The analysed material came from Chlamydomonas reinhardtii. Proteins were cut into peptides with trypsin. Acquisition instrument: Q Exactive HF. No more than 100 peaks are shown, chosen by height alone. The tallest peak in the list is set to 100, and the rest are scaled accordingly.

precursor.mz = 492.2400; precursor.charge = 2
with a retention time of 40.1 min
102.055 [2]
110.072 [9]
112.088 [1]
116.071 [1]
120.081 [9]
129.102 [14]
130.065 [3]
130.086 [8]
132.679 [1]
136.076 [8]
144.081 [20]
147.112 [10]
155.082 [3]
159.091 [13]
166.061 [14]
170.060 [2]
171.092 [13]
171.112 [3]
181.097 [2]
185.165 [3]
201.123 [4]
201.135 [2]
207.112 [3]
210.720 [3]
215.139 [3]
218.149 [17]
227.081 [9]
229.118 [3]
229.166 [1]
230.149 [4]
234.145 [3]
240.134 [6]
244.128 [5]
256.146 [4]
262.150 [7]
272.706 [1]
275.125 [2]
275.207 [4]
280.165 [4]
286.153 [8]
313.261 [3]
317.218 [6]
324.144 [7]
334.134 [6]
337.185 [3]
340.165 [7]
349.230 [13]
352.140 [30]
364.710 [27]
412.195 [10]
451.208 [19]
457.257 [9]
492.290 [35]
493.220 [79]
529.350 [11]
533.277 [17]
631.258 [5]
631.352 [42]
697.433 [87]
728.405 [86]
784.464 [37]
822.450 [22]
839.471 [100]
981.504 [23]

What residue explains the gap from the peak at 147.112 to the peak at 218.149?
Gap 71.037: alanine (A), residue mass 71.037.

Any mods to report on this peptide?
Yes, specifically formylation on the N-terminus.

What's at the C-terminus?
K, that is, lysine.

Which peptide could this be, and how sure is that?
1) (fo)-HWVWEAK	fairly confident

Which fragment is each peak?
ion	m/z
y1	147.112
y2	218.149
b1	166.061
b2	352.140
b3	451.208
y1-H2O	129.102
y1-NH3	130.086
y2-NH3	201.123
a2	324.144
E immonium	102.055
H immonium	110.072
W immonium	159.091

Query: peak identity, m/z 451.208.
The signal at m/z 451.208 corresponds to b3, namely the first 3 residues (HWV), charge 1+.

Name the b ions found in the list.
b1, b2 and b3.

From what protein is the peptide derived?
Heat shock protein 90C (HSP90C, Q66T67), residues 223 to 229.

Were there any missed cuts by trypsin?
None.